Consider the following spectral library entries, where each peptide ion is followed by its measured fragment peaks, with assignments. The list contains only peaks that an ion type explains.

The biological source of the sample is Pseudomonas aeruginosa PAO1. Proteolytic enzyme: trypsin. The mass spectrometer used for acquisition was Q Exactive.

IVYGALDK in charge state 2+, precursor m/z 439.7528
157.133	2	int(AL-CO)
185.129	3	int(AL)
185.165	100	a(2)
193.097	2	int(YG-CO)
213.159	23	b(2)
221.092	27	int(YG)
229.118	4	int(LD)
242.150	5	int(GAL)
244.129	6	y(2)-H2O
245.112	3	y(2)-NH3
262.139	42	y(2)
292.129	48	int(YGA)
300.155	4	int(ALD)
320.160	5	int(VYG)
357.175	7	int(GALD)
357.213	1	y(3)-H2O
375.223	21	y(3)
391.197	4	int(VYGA)
405.212	5	int(YGAL)
446.261	12	y(4)
485.271	1	y(5)-H2O
503.282	31	y(5)
648.334	4	y(6)-H2O
666.344	82	y(6)
765.412	19	y(7)
Estimated probability: 99%

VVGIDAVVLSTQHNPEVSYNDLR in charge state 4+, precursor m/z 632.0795
171.113	12	int(GI)
171.148	69	a(2)
175.118	9	y(1)
187.071	7	int(DA)
199.144	34	b(2)
213.159	6	int(VL)
252.107	12	int(HN)
256.164	7	b(3)
270.181	11	int(VGI)
286.139	42	int(GID)
288.202	100	y(2)
343.160	9	int(NDL)
357.176	15	int(GIDA)
385.208	30	int(VGID)
403.230	8	y(3)
517.271	24	y(4)
555.311	30	b(6)
654.382	47	b(7)
680.336	23	y(5)
690.310	9	int(PEVSYN)
767.368	71	y(6)
830.384	27	y(14) 2+
866.438	34	y(7)
1092.542	70	y(9)
1206.577	14	y(10)
Estimated probability: 99%

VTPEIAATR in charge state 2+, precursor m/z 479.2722
158.092	7	y(1)-NH3
173.128	75	a(2)
175.119	35	y(1)
183.113	24	b(2)-H2O
201.123	60	b(2)
276.166	5	y(2)
340.188	14	int(PEI)
347.203	18	y(3)
379.213	72	y(7) 2+
418.241	63	y(4)
531.325	93	y(5)
660.367	58	y(6)
757.419	100	y(7)
Estimated probability: 99%

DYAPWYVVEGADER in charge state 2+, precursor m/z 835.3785
159.091	15	imm(W)
175.119	31	y(1)
251.102	100	a(2)
256.143	65	int(PW-CO)
279.097	60	b(2)
284.138	87	int(PW)
304.161	100	y(2)
447.201	78	int(PWY)
547.246	52	y(5)
676.290	21	y(6)
775.359	93	y(7)
874.426	83	y(8)
1037.480	83	y(9)
1320.621	67	y(11)
Estimated probability: 99%

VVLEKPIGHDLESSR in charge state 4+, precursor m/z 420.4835
158.092	4	y(1)-NH3
167.093	8	int(GH-CO)
171.149	77	a(2)
175.119	16	y(1)
183.149	44	int(PI-CO)
185.165	33	int(VL-CO)
195.087	12	int(GH)
199.144	18	b(2)
211.144	10	int(PI)
213.159	16	int(VL)
215.139	32	int(LE-CO)
240.134	39	int(EK-H2O)
243.134	13	int(LE)
245.125	4	y(2)-NH3
253.093	6	int(HD)
258.144	4	int(EK)
262.151	6	y(2)
268.165	7	int(PIG)
310.115	11	int(GHD)
332.155	5	y(3)-NH3
339.240	4	int(KPI)
349.182	35	y(3)
396.261	4	int(KPIG)
405.225	5	int(PIGH)
413.553	6	y(11) 3+
422.201	20	y(7) 2+
441.705	4	y(8)-H2O 2+
450.712	32	y(8) 2+
478.225	32	y(4)
494.263	11	y(13) 3+
507.252	16	y(9) 2+
520.251	13	int(PIGHD)
546.775	9	y(10)-H2O 2+
555.780	100	y(10) 2+
591.309	45	y(5)
610.822	6	y(11)-H2O 2+
619.827	24	y(11) 2+
675.341	6	y(12)-H2O 2+
675.847	7	y(12)-H2O 2+ M+1
684.351	10	y(12) 2+
706.335	55	y(6)
843.394	14	y(7)
900.415	68	y(8)
1013.499	14	y(9)
1110.553	28	y(10)
Estimated probability: 99%